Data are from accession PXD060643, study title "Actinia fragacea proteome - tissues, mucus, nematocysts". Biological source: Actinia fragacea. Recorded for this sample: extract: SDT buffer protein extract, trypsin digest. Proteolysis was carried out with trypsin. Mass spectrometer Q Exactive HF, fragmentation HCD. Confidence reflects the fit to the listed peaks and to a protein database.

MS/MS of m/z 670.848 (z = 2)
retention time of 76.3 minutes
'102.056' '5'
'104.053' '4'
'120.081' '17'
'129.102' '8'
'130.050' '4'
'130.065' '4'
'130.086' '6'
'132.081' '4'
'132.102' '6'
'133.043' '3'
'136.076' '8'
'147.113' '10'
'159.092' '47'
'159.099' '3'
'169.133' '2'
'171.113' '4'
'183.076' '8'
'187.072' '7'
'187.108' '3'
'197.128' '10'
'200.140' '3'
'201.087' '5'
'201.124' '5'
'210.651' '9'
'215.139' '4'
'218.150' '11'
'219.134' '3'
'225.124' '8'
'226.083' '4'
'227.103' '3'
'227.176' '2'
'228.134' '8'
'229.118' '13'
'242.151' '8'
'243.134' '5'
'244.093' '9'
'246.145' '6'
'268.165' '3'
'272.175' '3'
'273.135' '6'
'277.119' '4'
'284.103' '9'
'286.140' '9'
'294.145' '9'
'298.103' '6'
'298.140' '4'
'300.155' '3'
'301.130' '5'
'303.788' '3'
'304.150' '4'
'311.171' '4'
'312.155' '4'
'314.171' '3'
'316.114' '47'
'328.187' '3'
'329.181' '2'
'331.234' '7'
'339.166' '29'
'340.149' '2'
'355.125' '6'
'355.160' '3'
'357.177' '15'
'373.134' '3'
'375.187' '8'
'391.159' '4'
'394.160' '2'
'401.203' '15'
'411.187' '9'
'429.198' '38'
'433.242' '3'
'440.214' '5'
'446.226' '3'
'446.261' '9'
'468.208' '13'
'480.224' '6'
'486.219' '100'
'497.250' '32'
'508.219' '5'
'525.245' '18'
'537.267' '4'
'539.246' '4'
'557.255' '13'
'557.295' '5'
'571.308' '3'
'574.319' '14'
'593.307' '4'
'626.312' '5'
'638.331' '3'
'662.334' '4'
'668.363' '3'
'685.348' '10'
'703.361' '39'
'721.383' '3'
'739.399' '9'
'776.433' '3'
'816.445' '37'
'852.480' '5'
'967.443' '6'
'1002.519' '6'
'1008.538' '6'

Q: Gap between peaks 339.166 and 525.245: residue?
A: The step is 186.079; tryptophan (W) has residue mass 186.079 and matches it.

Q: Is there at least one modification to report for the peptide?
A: Yes. Modification entry: cyclisation to pyroglutamate on the N-terminus.

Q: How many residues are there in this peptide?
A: It contains 11 residues.

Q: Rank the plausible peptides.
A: (pyro)-QLNWLEQDLAK
Estimated confidence: secure, 99%

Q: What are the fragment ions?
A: 102.056 [E immonium], 129.102 [y1-H2O], 130.086 [y1-NH3], 147.113 [y1], 159.092 [W immonium], 197.128 [a2], 200.140 [y2-H2O], 201.124 [y2-NH3], 218.150 [y2], 225.124 [b2], 300.155 [int DLA], 311.171 [a3], 331.234 [y3], 339.166 [b3], 355.125 [int EQD-H2O], 357.177 [int QDL], 373.134 [int EQD], 446.261 [y4], 486.219 [int LEQD], 497.250 [a4], 508.219 [b4-NH3], 525.245 [b4], 557.295 [y5-NH3], 574.319 [y5], 638.331 [b5], 662.334 [prec-NH3^2], 685.348 [y6-H2O], 703.361 [y6], 816.445 [y7], 1002.519 [y8]

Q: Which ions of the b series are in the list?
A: b2, b3, b4 and b5.